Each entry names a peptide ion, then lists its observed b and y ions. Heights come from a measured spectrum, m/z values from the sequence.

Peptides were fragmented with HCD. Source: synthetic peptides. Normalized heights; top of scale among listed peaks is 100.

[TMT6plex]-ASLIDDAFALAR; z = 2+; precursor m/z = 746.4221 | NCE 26
175.12 (24) y1
246.16 (3) y2
301.21 (26) b1
359.24 (2) y3
388.24 (11) b2
501.32 (20) b3
577.35 (4) y5
614.41 (17) b4
648.38 (100) y6
729.43 (65) b5
763.41 (65) y7
844.46 (93) b6
878.44 (13) y8
915.50 (12) b7
991.52 (15) y9
1062.57 (10) b8
1104.60 (10) y10
1133.60 (16) b9
1191.64 (28) y11
1246.69 (9) b10
1317.73 (17) b11

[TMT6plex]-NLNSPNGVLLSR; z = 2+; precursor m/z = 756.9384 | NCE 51
175.12 (48) y1
262.15 (12) y2
344.21 (100) b1
375.24 (6) y3
457.30 (36) b2
488.32 (5) y4
571.34 (54) b3
587.39 (1) y5
644.41 (3) y6
658.37 (35) b4
758.45 (1) y7
855.50 (3) y8
869.47 (9) b6
926.49 (10) b7
942.54 (1) y9

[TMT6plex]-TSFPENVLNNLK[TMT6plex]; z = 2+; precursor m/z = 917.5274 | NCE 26
331.22 (27) b1
376.28 (49) y1
418.25 (27) b2
489.36 (16) y2
565.32 (100) b3
603.40 (17) y3
635.37 (8) y9(2+)
708.91 (5) y10(2+)
717.45 (27) y4
752.42 (3) y11(2+)
791.41 (18) b5
830.53 (25) y5
905.46 (13) b6
929.60 (7) y6
1004.53 (24) b7
1043.64 (19) y7
1117.61 (19) b8
1172.68 (3) y8
1231.65 (8) b9
1269.74 (82) y9
1345.69 (10) b10
1416.80 (11) y10
1458.78 (16) b11
1503.84 (16) y11

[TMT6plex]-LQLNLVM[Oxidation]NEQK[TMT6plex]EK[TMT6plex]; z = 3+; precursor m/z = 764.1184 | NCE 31
343.25 (73) b1
376.28 (73) y1
471.31 (59) b2
495.82 (100) y4(2+)
505.32 (32) y2
584.40 (38) b3
617.36 (38) y6(2+)
690.88 (41) y7(2+)
698.44 (51) b4
740.42 (30) y8(2+)
811.52 (51) b5
853.98 (38) y10(2+)
862.58 (30) y3
910.59 (62) b6
958.04 (46) b12(2+)
974.55 (73) y12(2+)
990.63 (30) y4
1057.63 (16) b7
1380.76 (11) y7

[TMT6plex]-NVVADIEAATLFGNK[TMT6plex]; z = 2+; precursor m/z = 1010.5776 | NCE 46
344.21 (100) b1
376.28 (17) y1
443.28 (60) b2
490.32 (7) y2
542.35 (28) b3
547.34 (12) y3
613.39 (10) b4
694.41 (10) y4
728.41 (49) b5
807.49 (2) y5
841.50 (7) b6
908.54 (1) y6
970.54 (6) b7
1041.58 (3) b8

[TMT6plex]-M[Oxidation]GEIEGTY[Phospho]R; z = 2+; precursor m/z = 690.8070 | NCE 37
175.12 (79) y1
377.21 (18) b1
418.15 (18) y2
434.23 (3) b2
519.20 (5) y3
563.27 (20) b3
576.22 (100) y4
676.35 (11) b4
705.26 (14) y5
805.40 (10) b5
818.34 (20) y6
862.42 (4) b6
947.39 (4) y7
963.47 (4) b7
1004.41 (37) y8
1206.50 (3) b8

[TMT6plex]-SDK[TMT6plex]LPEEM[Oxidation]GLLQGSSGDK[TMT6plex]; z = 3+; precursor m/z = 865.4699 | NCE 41
317.20 (8) b1
376.28 (100) y1
395.25 (17) b3(2+)
432.23 (51) b2
451.79 (31) b4(2+)
491.30 (11) y2
500.32 (6) b5(2+)
548.32 (27) y3
564.84 (40) b6(2+)
629.36 (55) b7(2+)
635.36 (30) y4
702.88 (10) b8(2+)
722.39 (17) y5
731.39 (13) b9(2+)
779.41 (61) y6
787.93 (7) b10(2+)
789.49 (23) b3
902.57 (21) b4
907.47 (20) y7
1020.55 (11) y8
1128.67 (3) b6
1133.64 (3) y9
1190.66 (2) y10
1257.71 (4) b7